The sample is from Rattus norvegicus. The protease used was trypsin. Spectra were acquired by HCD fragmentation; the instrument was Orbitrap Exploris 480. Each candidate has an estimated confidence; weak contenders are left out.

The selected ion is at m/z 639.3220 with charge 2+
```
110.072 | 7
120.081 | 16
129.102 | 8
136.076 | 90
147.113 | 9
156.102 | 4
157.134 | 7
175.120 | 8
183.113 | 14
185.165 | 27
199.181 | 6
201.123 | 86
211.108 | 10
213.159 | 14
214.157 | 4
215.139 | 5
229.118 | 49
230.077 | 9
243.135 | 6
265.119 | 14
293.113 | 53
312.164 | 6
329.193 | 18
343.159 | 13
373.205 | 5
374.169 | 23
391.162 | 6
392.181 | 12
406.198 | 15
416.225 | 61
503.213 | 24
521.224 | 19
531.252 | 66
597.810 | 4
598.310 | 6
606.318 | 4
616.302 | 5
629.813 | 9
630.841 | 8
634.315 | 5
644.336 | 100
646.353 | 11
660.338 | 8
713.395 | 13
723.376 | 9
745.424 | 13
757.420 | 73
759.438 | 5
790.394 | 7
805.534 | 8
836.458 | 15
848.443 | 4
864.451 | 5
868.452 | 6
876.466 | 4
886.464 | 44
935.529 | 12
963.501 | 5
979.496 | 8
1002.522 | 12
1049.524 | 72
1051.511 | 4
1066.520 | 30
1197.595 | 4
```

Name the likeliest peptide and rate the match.
EVYELLDSPGR (99%)

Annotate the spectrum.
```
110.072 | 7 unassigned
120.081 | 16 unassigned
129.102 | 8 unassigned
136.076 | 90 imm. Y
147.113 | 9 unassigned
156.102 | 4 unassigned
157.134 | 7 unassigned
175.120 | 8 y1
183.113 | 14 unassigned
185.165 | 27 unassigned
199.181 | 6 unassigned
201.123 | 86 a2
211.108 | 10 b2-H2O
213.159 | 14 unassigned
214.157 | 4 unassigned
215.139 | 5 int. EL-CO
229.118 | 49 b2
230.077 | 9 unassigned
243.135 | 6 int. EL
265.119 | 14 int. YE-CO
293.113 | 53 int. YE
312.164 | 6 y3-NH3
329.193 | 18 y3
343.159 | 13 unassigned
373.205 | 5 unassigned
374.169 | 23 b3-H2O
391.162 | 6 unassigned
392.181 | 12 b3
406.198 | 15 int. YEL
416.225 | 61 y4
503.213 | 24 b4-H2O
521.224 | 19 b4
531.252 | 66 y5
597.810 | 4 unassigned
598.310 | 6 unassigned
606.318 | 4 unassigned
616.302 | 5 b5-H2O
629.813 | 9 unassigned
630.841 | 8 unassigned
634.315 | 5 unassigned
644.336 | 100 y6
646.353 | 11 unassigned
660.338 | 8 unassigned
713.395 | 13 unassigned
723.376 | 9 unassigned
745.424 | 13 unassigned
757.420 | 73 y7
759.438 | 5 unassigned
790.394 | 7 unassigned
805.534 | 8 unassigned
836.458 | 15 unassigned
848.443 | 4 unassigned
864.451 | 5 unassigned
868.452 | 6 y8-H2O
876.466 | 4 unassigned
886.464 | 44 y8
935.529 | 12 unassigned
963.501 | 5 unassigned
979.496 | 8 unassigned
1002.522 | 12 unassigned
1049.524 | 72 y9
1051.511 | 4 unassigned
1066.520 | 30 unassigned
1197.595 | 4 unassigned
```

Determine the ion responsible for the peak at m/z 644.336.
It is y6 at m/z 644.336: the last 6 residues (LDSPGR), charge 1+.

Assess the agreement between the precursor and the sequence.
Theoretical m/z = 639.3222, thus error = -0.4 ppm.